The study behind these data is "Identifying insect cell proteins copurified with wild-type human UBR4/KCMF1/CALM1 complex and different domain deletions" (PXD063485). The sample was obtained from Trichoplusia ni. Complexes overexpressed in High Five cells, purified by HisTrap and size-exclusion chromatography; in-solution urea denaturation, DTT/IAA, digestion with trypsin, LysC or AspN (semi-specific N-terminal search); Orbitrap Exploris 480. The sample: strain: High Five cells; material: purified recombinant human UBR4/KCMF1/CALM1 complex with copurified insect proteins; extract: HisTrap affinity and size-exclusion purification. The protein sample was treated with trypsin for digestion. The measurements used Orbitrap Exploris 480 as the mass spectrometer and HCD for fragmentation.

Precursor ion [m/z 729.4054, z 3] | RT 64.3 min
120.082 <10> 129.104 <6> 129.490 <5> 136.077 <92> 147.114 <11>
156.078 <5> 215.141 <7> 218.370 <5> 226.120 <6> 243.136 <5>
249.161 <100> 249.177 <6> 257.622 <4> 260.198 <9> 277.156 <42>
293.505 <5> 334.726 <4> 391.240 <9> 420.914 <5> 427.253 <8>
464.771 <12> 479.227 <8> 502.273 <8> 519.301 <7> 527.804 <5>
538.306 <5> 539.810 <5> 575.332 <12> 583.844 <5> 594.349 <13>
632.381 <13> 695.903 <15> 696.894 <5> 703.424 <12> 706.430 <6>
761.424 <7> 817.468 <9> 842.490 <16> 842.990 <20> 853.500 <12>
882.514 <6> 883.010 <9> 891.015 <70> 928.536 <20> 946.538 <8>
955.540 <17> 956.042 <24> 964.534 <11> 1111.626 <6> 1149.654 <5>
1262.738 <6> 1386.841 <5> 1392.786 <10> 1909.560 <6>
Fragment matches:
120.082: immonium F
129.104: y1-H2O
136.077: immonium Y
147.114: y1
215.141: LE-CO internal
226.120: PQ internal
243.136: LE internal
249.161: a2
260.198: y2
277.156: b2
391.240: y3
464.771: y8++
502.273: y4-NH3
519.301: y4
538.306: y9++
594.349: y15+++
632.381: y5
703.424: y6
706.430: PPLRLE internal
842.490: y14++
842.990: y14++ M+1
891.015: y15++
928.536: y8
946.538: y16-H2O++
955.540: y16++
956.042: y16++ M+1
1111.626: b9
Suggested sequence: YLEPPLRLEFPQAIQMLK, confident, 99%
Formula: C103H164N24O26S
Calculated monoisotopic mass: 2185.1969 Da
Error: -1.2 ppm
Explained intensity: 75%
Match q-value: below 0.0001
Precursor neutral mass: 2185.194 Da
Order taken from the database: Y1-L2, P5-E9, P11-Q12